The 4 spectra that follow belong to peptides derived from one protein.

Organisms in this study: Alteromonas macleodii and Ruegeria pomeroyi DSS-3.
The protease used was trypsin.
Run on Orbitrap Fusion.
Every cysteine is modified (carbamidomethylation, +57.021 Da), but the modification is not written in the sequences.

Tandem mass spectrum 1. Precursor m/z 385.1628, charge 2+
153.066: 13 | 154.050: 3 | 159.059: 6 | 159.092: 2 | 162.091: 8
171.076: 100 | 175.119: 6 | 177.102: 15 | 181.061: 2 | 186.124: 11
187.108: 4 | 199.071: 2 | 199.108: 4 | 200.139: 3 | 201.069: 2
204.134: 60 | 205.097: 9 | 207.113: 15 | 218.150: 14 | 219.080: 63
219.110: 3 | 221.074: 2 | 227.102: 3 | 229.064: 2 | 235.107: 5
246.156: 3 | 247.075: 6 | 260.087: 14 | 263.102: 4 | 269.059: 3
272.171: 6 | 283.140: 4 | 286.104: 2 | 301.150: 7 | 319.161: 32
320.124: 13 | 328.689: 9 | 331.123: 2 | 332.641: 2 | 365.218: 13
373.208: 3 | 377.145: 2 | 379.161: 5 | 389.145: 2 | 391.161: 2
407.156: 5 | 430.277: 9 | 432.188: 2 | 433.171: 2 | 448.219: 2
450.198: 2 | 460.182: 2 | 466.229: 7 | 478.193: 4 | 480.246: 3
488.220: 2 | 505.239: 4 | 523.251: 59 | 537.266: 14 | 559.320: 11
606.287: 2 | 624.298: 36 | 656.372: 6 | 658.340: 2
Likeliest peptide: DMGFDGK
Probability: 0.99
Peaks accounted for: y2 (204.134) | y3 (319.161) | y4 (466.229) | y5 (523.251) | b2 (247.075) | y2-H2O (186.124) | y2-NH3 (187.108) | y3-H2O (301.150) | y4-H2O (448.219) | y5-H2O (505.239) | b2-H2O (229.064) | a2 (219.080) | int(GFD) (320.124) | int(GFDG) (377.145)

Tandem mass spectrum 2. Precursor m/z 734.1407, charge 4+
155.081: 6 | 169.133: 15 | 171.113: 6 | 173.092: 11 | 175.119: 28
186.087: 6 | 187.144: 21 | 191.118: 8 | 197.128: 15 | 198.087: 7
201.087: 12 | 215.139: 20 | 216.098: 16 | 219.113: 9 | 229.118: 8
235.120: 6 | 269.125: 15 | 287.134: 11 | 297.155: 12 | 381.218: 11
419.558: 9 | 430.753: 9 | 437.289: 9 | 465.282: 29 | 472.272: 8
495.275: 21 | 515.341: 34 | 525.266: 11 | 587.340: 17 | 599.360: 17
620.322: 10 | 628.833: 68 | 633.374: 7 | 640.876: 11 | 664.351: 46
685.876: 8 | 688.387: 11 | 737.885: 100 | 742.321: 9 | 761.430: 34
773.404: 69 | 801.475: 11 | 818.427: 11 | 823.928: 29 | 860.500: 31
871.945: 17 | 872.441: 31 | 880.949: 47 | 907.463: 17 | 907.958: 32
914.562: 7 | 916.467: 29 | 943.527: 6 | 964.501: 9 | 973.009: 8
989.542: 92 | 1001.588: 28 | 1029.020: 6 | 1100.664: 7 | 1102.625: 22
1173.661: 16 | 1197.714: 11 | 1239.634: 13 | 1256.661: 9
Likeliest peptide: TLIHPAQVEIANTAFAPSEAEIDLARR
Probability: 0.99
Peaks accounted for: y1 (175.119) | y4 (515.341) | y8 (943.527) | y8^2 (472.272) | y11 (1256.661) | y11^2 (628.833) | y11^3 (419.558) | y12^2 (664.351) | y13^2 (737.885) | y14^2 (773.404) | y15^2 (823.928) | y16^2 (880.949) | y17^2 (916.467) | y18^2 (973.009) | b2 (215.139) | b4 (465.282) | b6 (633.374) | b7 (761.430) | b7^2 (381.218) | b8 (860.500) | b8^2 (430.753) | b9 (989.542) | b9^2 (495.275) | b10 (1102.625) | b11 (1173.661) | b11^2 (587.340) | y11-NH3 (1239.634) | y11-NH3^2 (620.322) | y16-H2O^2 (871.945) | y16-NH3^2 (872.441) | y17-H2O^2 (907.463) | y17-NH3^2 (907.958) | y18-NH3^2 (964.501) | y19-NH3^2 (1029.020) | b2-H2O (197.128) | b13-H2O^2 (685.876) | a2 (187.144) | a4 (437.289) | int(TA-H2O) (155.081) | int(TA) (173.092) | int(AN) (186.087) | int(AF-CO) (191.118) | int(NT-H2O) (198.087) | int(EA) (201.087) | int(NT) (216.098) | int(AF) (219.113) | int(VE) (229.118) | int(HP) (235.120) | int(ANT-H2O) (269.125) | int(ANT) (287.134) | int(PAQ) (297.155) | int(PAQVE) (525.266)

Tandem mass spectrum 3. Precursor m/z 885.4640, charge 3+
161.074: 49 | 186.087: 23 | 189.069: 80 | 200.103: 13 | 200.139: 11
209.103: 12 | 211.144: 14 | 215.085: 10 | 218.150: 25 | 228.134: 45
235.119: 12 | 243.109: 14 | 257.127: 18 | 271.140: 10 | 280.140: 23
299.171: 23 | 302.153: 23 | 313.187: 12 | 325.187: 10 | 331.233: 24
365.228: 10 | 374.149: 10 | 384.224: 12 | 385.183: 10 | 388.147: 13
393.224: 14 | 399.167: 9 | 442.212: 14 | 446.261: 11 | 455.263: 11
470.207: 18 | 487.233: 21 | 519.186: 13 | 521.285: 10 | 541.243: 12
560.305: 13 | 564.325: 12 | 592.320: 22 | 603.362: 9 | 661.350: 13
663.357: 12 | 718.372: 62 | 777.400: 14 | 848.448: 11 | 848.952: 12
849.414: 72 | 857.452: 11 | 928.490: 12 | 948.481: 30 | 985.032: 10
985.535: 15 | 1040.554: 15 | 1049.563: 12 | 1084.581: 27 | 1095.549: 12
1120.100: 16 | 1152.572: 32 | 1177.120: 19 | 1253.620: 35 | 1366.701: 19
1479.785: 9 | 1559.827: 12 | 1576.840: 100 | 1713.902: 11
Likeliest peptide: GMLNAAQIAAHPLLTGFVMGTNDLAK
Probability: 0.99
Peaks accounted for: y2 (218.150) | y3 (331.233) | y4 (446.261) | y5 (560.305) | y6 (661.350) | y7 (718.372) | y8 (849.414) | y9 (948.481) | y10 (1095.549) | y11 (1152.572) | y12 (1253.620) | y13 (1366.701) | y14 (1479.785) | y15 (1576.840) | y16 (1713.902) | y16^2 (857.452) | y18^2 (928.490) | y19^2 (985.032) | y21^2 (1084.581) | y22^2 (1120.100) | y23^2 (1177.120) | b2 (189.069) | b3 (302.153) | b5 (487.233) | b16 (1559.827) | y2-H2O (200.139) | y16-H2O^2 (848.448) | y20-NH3^2 (1040.554) | b4-NH3 (399.167) | b5-NH3 (470.207) | b6-NH3 (541.243) | a2 (161.074) | int(NA) (186.087) | int(AQ) (200.103) | int(AH) (209.103) | int(PL) (211.144) | int(LN) (228.134) | int(HP) (235.119) | int(AAQ) (271.140) | int(AAH) (280.140) | int(LNA) (299.171) | int(AQI) (313.187) | int(AAQI) (384.224) | int(NAAQ) (385.183) | int(GTND) (388.147) | int(IAAH) (393.224) | y16-H2O^2 13C (848.952) | y19^2 13C (985.535)

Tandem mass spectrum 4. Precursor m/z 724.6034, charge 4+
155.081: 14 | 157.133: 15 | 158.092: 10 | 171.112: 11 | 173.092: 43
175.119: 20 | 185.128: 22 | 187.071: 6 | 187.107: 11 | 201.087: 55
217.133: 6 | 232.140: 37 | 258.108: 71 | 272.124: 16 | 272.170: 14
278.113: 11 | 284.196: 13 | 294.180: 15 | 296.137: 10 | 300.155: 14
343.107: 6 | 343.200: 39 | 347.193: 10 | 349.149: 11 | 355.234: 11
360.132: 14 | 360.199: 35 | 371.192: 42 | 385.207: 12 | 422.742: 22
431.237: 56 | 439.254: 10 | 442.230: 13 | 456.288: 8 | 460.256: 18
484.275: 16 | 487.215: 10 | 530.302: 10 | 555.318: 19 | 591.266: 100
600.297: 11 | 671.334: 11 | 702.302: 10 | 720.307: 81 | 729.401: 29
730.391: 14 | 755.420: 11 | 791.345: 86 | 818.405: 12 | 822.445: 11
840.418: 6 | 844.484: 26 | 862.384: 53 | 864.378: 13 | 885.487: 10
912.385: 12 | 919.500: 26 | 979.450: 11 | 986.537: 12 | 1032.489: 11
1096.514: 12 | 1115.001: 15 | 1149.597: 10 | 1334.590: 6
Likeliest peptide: AEGLIAIDGVYNAFKDGEGLAAECAQGR
Probability: 0.99
Peaks accounted for: y1 (175.119) | y2 (232.140) | y3 (360.199) | y4 (431.237) | y5 (591.266) | y5^2 (296.137) | y6 (720.307) | y7 (791.345) | y8 (862.384) | y10 (1032.489) | b2 (201.087) | b3 (258.108) | b4 (371.192) | b5 (484.275) | b6 (555.318) | y1-NH3 (158.092) | y6-H2O (702.302) | a2 (173.092) | a4 (343.200) | int(IA-CO) (157.133) | int(GL) (171.112) | int(IA) (185.128) | int(EG) (187.071) | int(DGV) (272.124) | int(YN) (278.113) | int(GLI) (284.196) | int(EGL) (300.155) | int(YNA) (349.149) | int(GLIA) (355.234) | int(CAQ) (360.132) | int(IDGV) (385.207)

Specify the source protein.
Citrate lyase, beta subunit (citE, Q5LXD8, Ruegeria pomeroyi).

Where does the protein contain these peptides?
GMLNAAQIAAHPLLTGFVMGTNDLAK (126-151), AEGLIAIDGVYNAFKDGEGLAAECAQGR (177-204), DMGFDGK (205-211), TLIHPAQVEIANTAFAPSEAEIDLARR (212-238).

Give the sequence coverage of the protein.
The peptides include 88 of the 285 residues of the protein (31%).